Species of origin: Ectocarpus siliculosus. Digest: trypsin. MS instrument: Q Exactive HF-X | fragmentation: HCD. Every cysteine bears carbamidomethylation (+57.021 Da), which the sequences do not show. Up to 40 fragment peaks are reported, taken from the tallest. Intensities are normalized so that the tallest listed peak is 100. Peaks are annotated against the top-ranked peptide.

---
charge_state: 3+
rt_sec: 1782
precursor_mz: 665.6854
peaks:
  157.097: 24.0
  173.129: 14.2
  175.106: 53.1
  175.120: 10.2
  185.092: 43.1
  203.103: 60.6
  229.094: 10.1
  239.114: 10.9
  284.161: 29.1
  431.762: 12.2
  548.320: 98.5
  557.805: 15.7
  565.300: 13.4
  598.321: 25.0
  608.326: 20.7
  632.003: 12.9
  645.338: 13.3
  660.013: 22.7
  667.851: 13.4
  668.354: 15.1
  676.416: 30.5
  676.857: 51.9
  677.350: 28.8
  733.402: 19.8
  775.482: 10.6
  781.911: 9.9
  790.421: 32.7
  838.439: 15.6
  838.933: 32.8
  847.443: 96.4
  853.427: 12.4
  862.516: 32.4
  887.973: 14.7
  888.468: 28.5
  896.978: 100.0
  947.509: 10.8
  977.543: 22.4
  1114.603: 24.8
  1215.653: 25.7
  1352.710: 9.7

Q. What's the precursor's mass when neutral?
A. 1994.034 Da, from (m/z − 1.00728) × 3.

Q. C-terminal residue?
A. R, arginine.

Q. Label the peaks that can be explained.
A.
a2	175.106
y1	175.120
b2-H2O	185.092
b2	203.103
internal-NN	229.094
internal-HT	239.114
b3-H2O	284.161
y7 2+	431.762
y4	548.320
y9 2+	557.805
y14 3+	565.300
y15 3+	598.321
y10 2+	608.326
y16 3+	632.003
precursor-NH3 3+	660.013
y11-H2O 2+	667.851
y11-H2O 2+ isotope	668.354
y5	676.416
y11 2+	676.857
y12 2+	733.402
y6	775.482
y13-NH3 2+	781.911
y13 2+	790.421
y14-H2O 2+	838.439
y14-NH3 2+	838.933
y14 2+	847.443
y7	862.516
y15-H2O 2+	887.973
y15-NH3 2+	888.468
y15 2+	896.978
y16 2+	947.509
y8	977.543
y9	1114.603
y10	1215.653
y11	1352.710

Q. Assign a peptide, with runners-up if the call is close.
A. TTVNNLHTHDSVKPYIR
Match confidence: near certain
Also possible: none